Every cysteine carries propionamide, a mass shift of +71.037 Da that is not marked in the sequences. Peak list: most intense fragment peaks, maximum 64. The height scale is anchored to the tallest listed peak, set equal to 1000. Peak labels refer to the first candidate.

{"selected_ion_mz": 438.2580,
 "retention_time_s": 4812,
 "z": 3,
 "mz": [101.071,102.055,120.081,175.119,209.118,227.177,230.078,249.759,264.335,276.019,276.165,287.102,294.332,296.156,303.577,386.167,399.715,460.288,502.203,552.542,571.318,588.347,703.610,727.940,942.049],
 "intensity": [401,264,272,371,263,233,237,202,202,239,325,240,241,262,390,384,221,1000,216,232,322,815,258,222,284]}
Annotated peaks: 175.119 y(1)+ +R, 276.165 y(2)+ +T, 460.288 y(4)+ +AL, 588.347 y(5)+ +Q, 230.078 b(2)+ +ND, 287.102 b(3)+ +G, 386.167 b(4)+ +V, 571.318 y(5)-NH3+, 227.177 LL internal, 101.071 imm(Q)
Ranking:
1. NDGVLLLQALTR [0.99]
Chemical formula: C57H101N17O18; Calculated mass: 1311.7510 Da; Intensity explained: 53%; Bonds covered: 7 of 11; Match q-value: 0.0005; From protein: General vesicular transport factor p115 (USO1, P41541); Residues: 184-195; Residues whose order the peaks leave open: N1-D2, A9-L10

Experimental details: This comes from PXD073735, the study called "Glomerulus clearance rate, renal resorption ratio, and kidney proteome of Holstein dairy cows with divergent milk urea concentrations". In terms of species, the sample is from Bos taurus. Conditions of this sample: strain: German Holstein; material: kidney cortex and medulla; medium: total mixed ration, 15% crude protein. Proteolytic enzyme: trypsin. Instrument for these spectra: Q Exactive HF.